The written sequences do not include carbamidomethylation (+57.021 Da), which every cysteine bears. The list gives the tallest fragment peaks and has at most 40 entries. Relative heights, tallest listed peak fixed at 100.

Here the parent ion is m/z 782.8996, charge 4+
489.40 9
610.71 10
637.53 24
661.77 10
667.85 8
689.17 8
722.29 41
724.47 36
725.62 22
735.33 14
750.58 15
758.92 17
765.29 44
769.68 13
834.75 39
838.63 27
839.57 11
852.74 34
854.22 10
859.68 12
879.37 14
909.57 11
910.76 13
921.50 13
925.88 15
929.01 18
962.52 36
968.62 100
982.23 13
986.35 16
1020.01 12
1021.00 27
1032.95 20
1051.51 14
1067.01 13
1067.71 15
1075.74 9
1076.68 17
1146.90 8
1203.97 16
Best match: INPEVPVDLVIDHSVQVDSYANPEALER[+10.0083]
Estimated probability: 90%
Formula: C131[13C]6H216N32[15N]4O47
Calculated monoisotopic mass: 3127.5701 Da
Error: -0.3 ppm
Matched intensity: 22%
Backbone bonds with an ion: 5 of 27
Protein's organism: Staphylococcus aureus
Observed mass: 3127.569 Da
Residues the ladder does not order: I1-V5, P6-S14, V15-Y20, P23-R28
Annotated peaks: 724.47: y6 | 838.63: y7 | 909.57: y8 | 859.68: y23^3+ | 765.29: b14^2+ | 1076.68: b10 or y19^2+ | 725.62: y6 M+1 | 839.57: y7 M+1

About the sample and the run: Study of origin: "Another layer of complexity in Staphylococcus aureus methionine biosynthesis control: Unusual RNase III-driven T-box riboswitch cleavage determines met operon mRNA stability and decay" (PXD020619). The sample is from Staphylococcus aureus subsp. aureus str. Newman. Sample details: strain: Newman; material: cells; medium: chemically defined medium without methionine; treatment: methionine addition after methionine deprivation; dose: 10 mM methionine. The protease used was trypsin. Expect fragment mass errors of up to 0.5 m/z.